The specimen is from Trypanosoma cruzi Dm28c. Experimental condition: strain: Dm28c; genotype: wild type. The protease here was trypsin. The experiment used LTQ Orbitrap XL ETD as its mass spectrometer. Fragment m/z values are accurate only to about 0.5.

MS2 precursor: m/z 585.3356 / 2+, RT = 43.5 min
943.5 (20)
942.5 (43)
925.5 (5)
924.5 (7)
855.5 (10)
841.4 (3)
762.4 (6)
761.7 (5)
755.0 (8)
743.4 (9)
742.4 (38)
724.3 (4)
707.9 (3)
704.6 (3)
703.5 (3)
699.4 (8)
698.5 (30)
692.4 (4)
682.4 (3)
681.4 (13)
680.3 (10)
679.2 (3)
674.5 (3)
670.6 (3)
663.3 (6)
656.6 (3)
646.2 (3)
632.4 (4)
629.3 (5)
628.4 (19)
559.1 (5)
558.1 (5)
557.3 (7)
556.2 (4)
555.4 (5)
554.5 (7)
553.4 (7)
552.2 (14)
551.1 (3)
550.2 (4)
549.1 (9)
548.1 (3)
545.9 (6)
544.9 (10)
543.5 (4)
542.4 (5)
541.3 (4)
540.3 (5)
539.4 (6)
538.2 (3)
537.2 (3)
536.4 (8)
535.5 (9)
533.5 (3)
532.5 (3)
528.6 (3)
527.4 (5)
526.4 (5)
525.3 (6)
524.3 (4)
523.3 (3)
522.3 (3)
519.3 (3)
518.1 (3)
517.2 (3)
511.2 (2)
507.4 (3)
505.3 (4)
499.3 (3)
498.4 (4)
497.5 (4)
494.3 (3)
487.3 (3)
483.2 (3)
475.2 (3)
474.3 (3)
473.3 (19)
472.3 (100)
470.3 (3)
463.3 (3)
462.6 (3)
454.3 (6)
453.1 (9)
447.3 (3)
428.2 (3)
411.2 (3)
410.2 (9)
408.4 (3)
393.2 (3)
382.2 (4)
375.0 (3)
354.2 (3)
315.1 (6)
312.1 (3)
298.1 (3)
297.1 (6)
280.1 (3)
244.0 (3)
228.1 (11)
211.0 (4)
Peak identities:
y4 472.3
y9 942.5
y7 742.4
b7 698.5
y9 13C 943.5
y4 13C 473.3
y6 628.4
b7-NH3 681.4
b2 228.1
b7-H2O 680.3
y8 855.5
y7 13C 743.4
b4-H2O 410.2
b7 13C 699.4
y9-H2O 924.5
b5-NH3 525.3
b3-H2O 297.1
y6 13C 629.3
b5 542.4
b2-NH3 211.0
b5-H2O 524.3
b7-NH3 13C 682.4
b4 428.2
Matches:
1) VQSINGVPSLR (0.99)
Mass error: +0.2 ppm | Intensity explained: 54% | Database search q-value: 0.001 | Protein match: Kinetoplast DNA-associated protein (TCDM_06077, V5BCP2) | Residues: 710-720 | Taxon: Trypanosoma cruzi | Order taken from the database: V1-Q2, G6-V7, P8-R11